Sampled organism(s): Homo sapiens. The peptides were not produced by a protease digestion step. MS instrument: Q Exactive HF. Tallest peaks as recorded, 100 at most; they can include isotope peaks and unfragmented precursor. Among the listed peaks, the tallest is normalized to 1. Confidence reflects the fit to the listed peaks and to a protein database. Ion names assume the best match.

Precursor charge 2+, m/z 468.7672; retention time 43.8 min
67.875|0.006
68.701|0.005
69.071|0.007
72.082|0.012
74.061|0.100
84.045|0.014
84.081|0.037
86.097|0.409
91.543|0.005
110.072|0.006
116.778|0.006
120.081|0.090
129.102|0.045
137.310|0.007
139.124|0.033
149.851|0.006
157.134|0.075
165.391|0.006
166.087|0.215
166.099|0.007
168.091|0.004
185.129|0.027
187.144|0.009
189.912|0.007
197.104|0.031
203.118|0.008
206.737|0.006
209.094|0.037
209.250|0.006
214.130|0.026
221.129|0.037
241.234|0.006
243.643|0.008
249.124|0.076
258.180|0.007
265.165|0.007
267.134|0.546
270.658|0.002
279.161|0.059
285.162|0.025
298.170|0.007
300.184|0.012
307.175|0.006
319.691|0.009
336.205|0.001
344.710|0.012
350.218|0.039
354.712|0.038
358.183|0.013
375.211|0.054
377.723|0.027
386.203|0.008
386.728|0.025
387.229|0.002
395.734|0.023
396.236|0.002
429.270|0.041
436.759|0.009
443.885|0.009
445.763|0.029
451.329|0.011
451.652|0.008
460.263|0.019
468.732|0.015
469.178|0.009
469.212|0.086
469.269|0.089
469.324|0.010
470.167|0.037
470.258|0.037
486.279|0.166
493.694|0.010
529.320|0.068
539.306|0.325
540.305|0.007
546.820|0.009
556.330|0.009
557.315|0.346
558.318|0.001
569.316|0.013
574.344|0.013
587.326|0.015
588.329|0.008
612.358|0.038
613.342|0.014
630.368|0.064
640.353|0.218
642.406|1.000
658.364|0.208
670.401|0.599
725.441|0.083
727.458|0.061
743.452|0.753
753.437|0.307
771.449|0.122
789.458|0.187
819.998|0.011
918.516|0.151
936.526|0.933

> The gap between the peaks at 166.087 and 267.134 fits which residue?
The residue mass of threonine (T) is 101.048, which matches the gap of 101.047.

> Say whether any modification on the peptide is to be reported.
None to report.

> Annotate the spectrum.
y1 at 166.087; y2 at 267.134; b2 at 214.130; b4 at 358.183; b5 at 486.279; b5(2+) at 243.643; b6 at 557.315; b6(2+) at 279.161; b7 at 670.401; b8 at 771.449; y2-H2O at 249.124; b2-NH3 at 197.104; b6-H2O at 539.306; b8-H2O at 753.437; a6 at 529.320; a7 at 642.406; a8 at 743.452; prec at 936.526; internal-AI-CO at 157.134; internal-AI at 185.129; imm(T) at 74.061; imm(K-NH3) at 84.081; imm(L/I) at 86.097; imm(F) at 120.081; b6-H2O iso1 at 540.305; b6 iso1 at 558.318

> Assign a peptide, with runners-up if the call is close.
GRSGKAITF
Assignment confidence: very strong, 99%

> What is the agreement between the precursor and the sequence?
From the calculated m/z, 468.7667, an error of +1.0 ppm follows.

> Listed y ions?
y1 and y2.